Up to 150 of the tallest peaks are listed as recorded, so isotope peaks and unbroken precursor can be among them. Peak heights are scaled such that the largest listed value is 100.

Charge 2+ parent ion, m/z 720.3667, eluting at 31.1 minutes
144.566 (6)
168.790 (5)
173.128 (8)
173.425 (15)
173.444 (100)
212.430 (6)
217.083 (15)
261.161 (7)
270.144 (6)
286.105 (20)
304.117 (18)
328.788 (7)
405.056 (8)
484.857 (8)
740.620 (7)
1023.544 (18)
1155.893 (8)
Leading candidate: TDSIFLEESLASK
Confidence: 90%
Precursor mass error: -0.2 ppm
Matched intensity: 27%
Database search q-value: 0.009
Source protein: DNA topoisomerase (CD630_24040, Q181Z2)
Species: Clostridioides difficile
Measured neutral mass: 1438.719 Da
Order taken from the database: T1-D2, F5-K13
Labelled peaks:
286.11 b3-H2O
1023.54 y9
304.12 b3
217.08 b2

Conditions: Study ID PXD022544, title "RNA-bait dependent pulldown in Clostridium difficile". Derived from Clostridioides difficile 630. Sample conditions: strain: 630; material: cell lysate; extract: RNA-bait pull-down eluate (streptavidin beads). The enzyme used for digestion was trypsin. Spectra were acquired by HCD fragmentation; the instrument was Orbitrap Fusion.